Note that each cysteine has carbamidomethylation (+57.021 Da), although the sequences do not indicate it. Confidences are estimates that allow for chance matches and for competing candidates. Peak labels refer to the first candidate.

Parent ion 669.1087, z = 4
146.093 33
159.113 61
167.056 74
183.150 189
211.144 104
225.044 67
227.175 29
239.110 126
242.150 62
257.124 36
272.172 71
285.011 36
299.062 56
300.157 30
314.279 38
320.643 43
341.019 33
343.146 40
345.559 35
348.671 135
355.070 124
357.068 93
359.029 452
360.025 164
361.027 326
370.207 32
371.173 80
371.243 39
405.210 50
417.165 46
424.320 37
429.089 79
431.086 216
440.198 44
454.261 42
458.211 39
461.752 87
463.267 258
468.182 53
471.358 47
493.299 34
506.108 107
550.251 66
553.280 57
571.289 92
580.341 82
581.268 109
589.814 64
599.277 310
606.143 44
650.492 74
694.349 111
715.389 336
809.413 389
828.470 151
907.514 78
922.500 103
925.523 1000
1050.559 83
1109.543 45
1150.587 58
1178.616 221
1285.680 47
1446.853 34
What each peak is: 272.172 (y_2+); 371.243 (y_3+); 715.389 (y_6+); 828.470 (y_7+); 925.523 (y_8+); 463.267 (y_8++); 1285.680 (y_11+); 599.277 (b_6+); 348.671 (b_7++); 809.413 (b_8+); 405.210 (b_8++); 922.500 (b_9+); 461.752 (b_9++); 1050.559 (b_10+); 1178.616 (b_11+); 589.814 (b_11++); 907.514 (y_8-H2O+); 454.261 (y_8-H2O++); 468.182 (b_5-H2O+); 581.268 (b_6-H2O+); 183.150 (internal LP-CO); 211.144 (internal LP); 227.175 (internal IL); 242.150 (internal LQ); 257.124 (internal QQ); 370.207 (internal LQQ); 371.173 (internal PIC); 571.289 (internal PICSI)
Ranking: {"HSSSSLPILQQPICSIPLGTWVPR": 0.99}
Modified residues: only the fixed ones | Formula: C120H193N33O34S | Mass error: -1.9 ppm | Intensity explained: 58% | Measured neutral mass: 2672.406 Da | Order not shown by the fragments: H1-L6, P12-I13, C14-I16, G19-W21, P23-R24

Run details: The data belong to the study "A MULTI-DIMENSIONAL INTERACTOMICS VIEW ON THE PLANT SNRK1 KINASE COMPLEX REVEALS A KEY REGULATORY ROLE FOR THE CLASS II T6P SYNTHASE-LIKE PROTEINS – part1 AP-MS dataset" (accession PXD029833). Sample from Arabidopsis thaliana. The proteins were cleaved with trypsin.